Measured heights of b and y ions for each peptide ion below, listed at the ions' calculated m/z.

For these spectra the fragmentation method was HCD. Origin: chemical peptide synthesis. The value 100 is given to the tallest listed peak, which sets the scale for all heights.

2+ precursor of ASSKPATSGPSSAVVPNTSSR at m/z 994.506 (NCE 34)
> 175.119,8 "y1"
> 262.151,2 "y2"
> 349.183,2 "y3"
> 374.203,3 "b4"
> 450.231,2 "y4"
> 542.293,3 "b6"
> 564.274,2 "y5"
> 643.341,3 "b7"
> 661.326,95 "y6"
> 730.373,3 "b8"
> 760.395,23 "y7"
> 787.394,3 "b9"
> 807.908,20 "y17++"
> 859.463,10 "y8"
> 871.955,6 "y18++"
> 930.500,12 "y9"
> 1017.532,11 "y10"
> 1104.564,3 "y11"
> 1201.617,35 "y12"
> 1258.639,39 "y13"
> 1327.685,10 "b15"
> 1345.671,37 "y14"
> 1446.718,21 "y15"
> 1517.755,10 "y16"
> 1614.808,100 "y17"

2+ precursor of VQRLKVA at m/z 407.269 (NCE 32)
> 189.123,22 "y2"
> 228.134,5 "b2"
> 313.211,21 "b5++"
> 317.218,3 "y3"
> 357.735,4 "y6++"
> 362.745,71 "b6++"
> 384.235,17 "b3"
> 497.319,12 "b4"
> 586.404,12 "y5"
> 625.414,100 "b5"
> 714.462,27 "y6"

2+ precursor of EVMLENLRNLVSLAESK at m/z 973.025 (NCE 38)
> 147.113,30 "y1"
> 229.118,56 "b2"
> 234.145,100 "y2"
> 360.159,27 "b3"
> 363.187,20 "y3"
> 434.225,31 "y4"
> 473.243,5 "b4"
> 547.309,10 "y5"
> 550.282,9 "b9++"
> 602.285,3 "b5"
> 606.824,9 "b10++"
> 634.341,26 "y6"
> 656.358,4 "b11++"
> 672.386,3 "y12++"
> 699.874,4 "b12++"
> 716.328,3 "b6"
> 733.409,6 "y7"
> 793.449,1 "y14++"
> 829.412,3 "b7"
> 858.969,4 "y15++"
> 908.503,7 "y16++"
> 960.536,1 "y9"
> 985.514,9 "b8"
> 1099.556,17 "b9"
> 1116.637,5 "y10"
> 1212.641,16 "b10"
> 1229.721,3 "y11"
> 1311.709,15 "b11"
> 1343.764,6 "y12"
> 1398.741,14 "b12"
> 1472.807,7 "y13"
> 1511.825,6 "b13"
> 1582.862,8 "b14"
> 1585.891,3 "y14"
> 1711.905,6 "b15"
> 1716.931,3 "y15"